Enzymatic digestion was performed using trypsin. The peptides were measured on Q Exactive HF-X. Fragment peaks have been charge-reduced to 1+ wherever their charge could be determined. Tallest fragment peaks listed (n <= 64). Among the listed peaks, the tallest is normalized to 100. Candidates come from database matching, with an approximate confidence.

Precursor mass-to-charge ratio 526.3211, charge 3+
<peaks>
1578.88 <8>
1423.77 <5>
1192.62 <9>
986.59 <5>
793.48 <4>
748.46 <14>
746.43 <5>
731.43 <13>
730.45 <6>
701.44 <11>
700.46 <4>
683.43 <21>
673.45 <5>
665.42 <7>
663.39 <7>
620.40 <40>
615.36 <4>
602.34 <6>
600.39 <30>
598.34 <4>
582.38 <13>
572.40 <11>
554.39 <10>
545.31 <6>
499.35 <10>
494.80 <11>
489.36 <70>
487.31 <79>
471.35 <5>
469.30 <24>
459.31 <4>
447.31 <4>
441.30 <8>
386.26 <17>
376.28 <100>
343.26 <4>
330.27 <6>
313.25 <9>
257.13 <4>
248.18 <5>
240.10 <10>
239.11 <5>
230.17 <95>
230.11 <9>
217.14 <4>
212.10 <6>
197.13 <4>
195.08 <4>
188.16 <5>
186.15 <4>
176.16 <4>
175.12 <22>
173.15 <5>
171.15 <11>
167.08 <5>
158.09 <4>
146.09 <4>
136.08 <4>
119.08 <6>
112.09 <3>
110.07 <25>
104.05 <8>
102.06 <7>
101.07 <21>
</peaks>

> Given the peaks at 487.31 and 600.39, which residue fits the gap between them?
Observed difference: 113.08. Matching residue: leucine or isoleucine (L/I). Residue mass: 113.08.

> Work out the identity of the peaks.
- y1, 376.28
- y2, 489.36
- y3, 620.40
- y4, 748.46
- b2, 487.31
- b3, 600.39
- b4, 701.44
- y2-H2O, 471.35
- y4-H2O, 730.45
- y4-NH3, 731.43
- b2-H2O, 469.30
- b3-H2O, 582.38
- b4-H2O, 683.43
- a1, 102.06
- a2, 459.31
- a3, 572.40
- a4, 673.45
- int. TQ-H2O, 212.10
- int. TQ, 230.11
- int. QQ, 257.13
- int. K[+229.1629]LTQ, 700.46
- imm(Q), 101.07
- imm(M), 104.05
- whole tag, 230.17

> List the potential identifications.
1) EK[+229.1629]LTQQMIK[+229.1629] [0.99]

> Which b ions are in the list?
b2, b3 and b4.

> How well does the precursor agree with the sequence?
The theoretical m/z is 526.3214, which gives an error of -0.6 ppm.

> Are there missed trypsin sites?
1; cleavage was missed after K2.

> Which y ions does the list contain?
y1, y2, y3 and y4.